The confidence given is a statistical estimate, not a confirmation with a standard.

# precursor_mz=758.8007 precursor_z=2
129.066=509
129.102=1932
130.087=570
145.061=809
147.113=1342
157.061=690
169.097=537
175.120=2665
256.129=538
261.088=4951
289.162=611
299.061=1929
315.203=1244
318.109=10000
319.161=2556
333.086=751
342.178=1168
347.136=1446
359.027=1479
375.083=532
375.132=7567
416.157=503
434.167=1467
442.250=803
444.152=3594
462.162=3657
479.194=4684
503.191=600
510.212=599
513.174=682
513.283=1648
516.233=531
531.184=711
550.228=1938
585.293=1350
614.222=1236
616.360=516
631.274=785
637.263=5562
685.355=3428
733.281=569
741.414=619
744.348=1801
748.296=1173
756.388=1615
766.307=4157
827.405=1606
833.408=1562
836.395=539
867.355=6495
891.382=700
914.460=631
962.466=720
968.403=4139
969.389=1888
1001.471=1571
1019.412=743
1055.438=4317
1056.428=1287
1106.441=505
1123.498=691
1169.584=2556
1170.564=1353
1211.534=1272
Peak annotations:
m/z 147.113: y1
m/z 319.161: y3
m/z 479.194: y4
m/z 550.228: y5
m/z 637.263: y6
m/z 766.307: y7
m/z 867.355: y8
m/z 968.403: y9
m/z 1055.438: y10
m/z 261.088: b2
m/z 318.109: b3
m/z 375.132: b4
m/z 462.162: b5
m/z 129.102: y1-H2O
m/z 130.087: y1-NH3
m/z 748.296: y7-H2O
m/z 444.152: b5-H2O
m/z 531.184: b6-H2O
m/z 733.281: b8-H2O
m/z 347.136: a4
m/z 434.167: a5
m/z 145.061: internal GS
m/z 333.086: internal C[Carbamidomethyl]GD
First choice: YN[Ammonia-loss]GGSSTTESAC[Carbamidomethyl]GDK
Probability: 0.75
Precursor neutral mass: 1515.587 Da

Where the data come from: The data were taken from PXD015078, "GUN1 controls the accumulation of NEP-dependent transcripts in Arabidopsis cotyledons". Sample organism: Arabidopsis thaliana. Sample conditions: strain: Col-0; genotype: wild type; material: seedlings (cotyledons); treatment: lincomycin; time: 6 days after sowing; extract: soluble protein fraction. Cleavage enzyme: trypsin. Acquisition instrument: Q Exactive.